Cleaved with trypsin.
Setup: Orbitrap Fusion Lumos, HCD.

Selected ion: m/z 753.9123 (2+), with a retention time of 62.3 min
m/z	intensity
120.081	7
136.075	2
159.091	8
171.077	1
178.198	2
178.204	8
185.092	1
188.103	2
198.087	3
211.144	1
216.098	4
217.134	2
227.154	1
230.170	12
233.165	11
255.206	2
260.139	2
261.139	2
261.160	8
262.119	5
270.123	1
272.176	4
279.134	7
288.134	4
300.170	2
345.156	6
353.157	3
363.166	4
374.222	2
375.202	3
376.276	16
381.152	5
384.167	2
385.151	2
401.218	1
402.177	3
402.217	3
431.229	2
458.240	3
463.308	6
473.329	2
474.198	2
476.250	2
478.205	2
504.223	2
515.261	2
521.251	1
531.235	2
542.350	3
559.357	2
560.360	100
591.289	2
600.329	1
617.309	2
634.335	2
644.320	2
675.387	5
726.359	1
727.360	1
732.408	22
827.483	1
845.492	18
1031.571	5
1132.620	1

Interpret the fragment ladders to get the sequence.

Precursor: m/z 753.9123; charge: 2+; neutral mass: 1505.810 Da.

With water plus a proton (19.018) as the starting point, the y ladder from the C-terminus reads:
y1 376.276: +357.258 = K(+229.16)
y2 463.308: +87.032 = S
y3 560.360: +97.052 = P
y4 675.387: +115.027 = D
y5 732.408: +57.021 = G
y6 845.492: +113.084 = L/I
y7 1031.571: +186.079 = W
y8 1132.620: +101.049 = T
Difference between MH+ and the last y ion: 374.20 = an open gap

Here is the b series, read from the N-terminus and starting from a proton (1.007):
b2 261.160: +260.153 = a gap that could be F + L/I
b3 375.202: +114.042 = N
b4 476.250: +101.048 = T

Result: <260.153>NTWLGDPSK(tmt), incomplete where a mass is shown. Any L could be I.

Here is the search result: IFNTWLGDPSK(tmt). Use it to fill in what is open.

IF weighs 260.152, for the gap of 260.153.
The peptide's calculated mass is 1505.808 Da.

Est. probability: 99%
Ion assignments:
120.081: F immonium
159.091: W immonium
185.092: internal-PS
188.103: internal-NT-CO
198.087: internal-NT-H2O
216.098: internal-NT
230.170: tag ion
233.165: a2
260.139: internal-TW-CO
261.160: b2
262.119: internal-FN
270.123: internal-TW-H2O
272.176: internal-WL-CO
288.134: internal-TW
300.170: internal-WL
345.156: internal-FNT-H2O
363.166: internal-FNT
375.202: b3
376.276: y1
384.167: internal-NTW-H2O
401.218: internal-TWL
402.177: internal-NTW
458.240: b4-H2O
463.308: y2
476.250: b4
515.261: internal-NTWL
542.350: y3-H2O
560.360: y3
644.320: b5-H2O
675.387: y4
732.408: y5
827.483: y6-H2O
845.492: y6
1031.571: y7
1132.620: y8